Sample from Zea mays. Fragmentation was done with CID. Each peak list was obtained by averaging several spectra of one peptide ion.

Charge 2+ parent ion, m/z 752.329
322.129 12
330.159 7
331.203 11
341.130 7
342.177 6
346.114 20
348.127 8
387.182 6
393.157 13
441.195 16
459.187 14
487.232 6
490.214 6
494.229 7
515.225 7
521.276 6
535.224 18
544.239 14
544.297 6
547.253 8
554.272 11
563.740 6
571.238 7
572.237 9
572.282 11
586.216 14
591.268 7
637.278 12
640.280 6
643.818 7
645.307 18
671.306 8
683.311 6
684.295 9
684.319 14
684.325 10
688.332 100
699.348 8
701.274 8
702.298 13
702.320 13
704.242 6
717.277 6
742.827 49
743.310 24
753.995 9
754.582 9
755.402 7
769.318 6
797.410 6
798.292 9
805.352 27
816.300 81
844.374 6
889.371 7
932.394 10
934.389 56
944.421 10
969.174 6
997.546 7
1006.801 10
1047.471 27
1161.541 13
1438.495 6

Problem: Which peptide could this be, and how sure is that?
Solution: TEFGHEDPPGFDR
Estimated probability: 0.99

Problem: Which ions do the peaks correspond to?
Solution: y4 (494.229) | y9 2+ (535.224) | a5 (544.239) | y10 2+ (563.740) | b5 (572.237) | y5 (591.268) | y11 2+ (637.278) | y6-NH3 (671.306) | y6 (688.332) | b6 (701.274) | parent-H2O 2+ (743.310) | b7-H2O (798.292) | b7 (816.300) | y8 (932.394)

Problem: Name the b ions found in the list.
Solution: b5, b6 and b7.

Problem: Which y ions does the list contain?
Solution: y4, y5, y6, y8, y9, y10 and y11.

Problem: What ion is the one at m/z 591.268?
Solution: The signal at m/z 591.268 corresponds to y5, namely the last 5 residues (PGFDR), charge 1+.

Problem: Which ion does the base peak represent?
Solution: The peak at m/z 688.332 belongs to y6, i.e. the last 6 residues (PPGFDR), charge 1+.